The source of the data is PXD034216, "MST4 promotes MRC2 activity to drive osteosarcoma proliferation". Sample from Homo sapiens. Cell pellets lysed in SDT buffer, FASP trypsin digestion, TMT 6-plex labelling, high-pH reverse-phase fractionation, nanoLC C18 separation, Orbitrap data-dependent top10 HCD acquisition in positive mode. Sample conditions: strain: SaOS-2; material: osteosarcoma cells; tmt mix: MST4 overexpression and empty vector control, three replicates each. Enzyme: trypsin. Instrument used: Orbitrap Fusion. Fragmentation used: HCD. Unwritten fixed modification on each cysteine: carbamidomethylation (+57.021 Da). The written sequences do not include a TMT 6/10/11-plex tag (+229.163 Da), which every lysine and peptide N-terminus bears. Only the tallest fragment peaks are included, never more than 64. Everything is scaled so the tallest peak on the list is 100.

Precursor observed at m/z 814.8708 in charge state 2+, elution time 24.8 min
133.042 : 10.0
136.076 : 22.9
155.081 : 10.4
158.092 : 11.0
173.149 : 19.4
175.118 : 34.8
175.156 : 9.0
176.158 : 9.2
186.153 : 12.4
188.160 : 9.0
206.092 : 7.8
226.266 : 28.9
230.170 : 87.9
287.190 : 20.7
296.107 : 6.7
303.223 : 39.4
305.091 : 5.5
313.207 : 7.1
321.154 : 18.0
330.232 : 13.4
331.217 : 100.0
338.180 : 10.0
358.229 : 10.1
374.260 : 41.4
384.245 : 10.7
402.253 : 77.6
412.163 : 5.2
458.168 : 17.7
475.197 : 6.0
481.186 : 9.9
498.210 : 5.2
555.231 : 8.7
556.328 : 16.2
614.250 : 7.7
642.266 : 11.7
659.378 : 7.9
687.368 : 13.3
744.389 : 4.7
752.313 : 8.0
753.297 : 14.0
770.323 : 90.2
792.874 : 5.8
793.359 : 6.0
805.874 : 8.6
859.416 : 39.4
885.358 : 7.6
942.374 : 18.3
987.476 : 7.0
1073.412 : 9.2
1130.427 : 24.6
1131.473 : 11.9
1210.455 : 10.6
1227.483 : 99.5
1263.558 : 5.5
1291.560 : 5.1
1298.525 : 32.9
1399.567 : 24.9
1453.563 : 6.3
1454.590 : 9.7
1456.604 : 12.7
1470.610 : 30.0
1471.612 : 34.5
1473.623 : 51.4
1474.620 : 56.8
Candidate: TAPGMGDQSGCYR
Match probability: 99%
Also possible: nothing close
Modified residues: only the fixed ones | Error: -0.9 ppm | Cleavages seen: 12 of 12 | Order not fixed by the main ion series: none
Peak annotations: 133.042 imm(C(cam)), 136.076 imm(Y), 155.081 PG internal, 158.092 y(1)-NH3, 175.118 y(1), 230.170 tag ion, 303.223 a(1), 305.091 SGC internal, 321.154 y(2)-NH3, 331.217 b(1), 338.180 y(2), 374.260 a(2), 384.245 b(2)-H2O, 402.253 b(2), 458.168 PGMGD internal, 481.186 y(3)-NH3, 498.210 y(3), 555.231 y(4), 556.328 b(4), 614.250 y(11)²⁺, 642.266 y(5), 687.368 b(5), 744.389 b(6), 752.313 y(6)-H2O, 753.297 y(6)-NH3, 770.323 y(6), 859.416 b(7), 885.358 y(7), 942.374 y(8), 987.476 b(8), 1073.412 y(9), 1130.427 y(10), 1210.455 y(11)-NH3, 1227.483 y(11), 1263.558 a(11), 1291.560 b(11), 1298.525 y(12)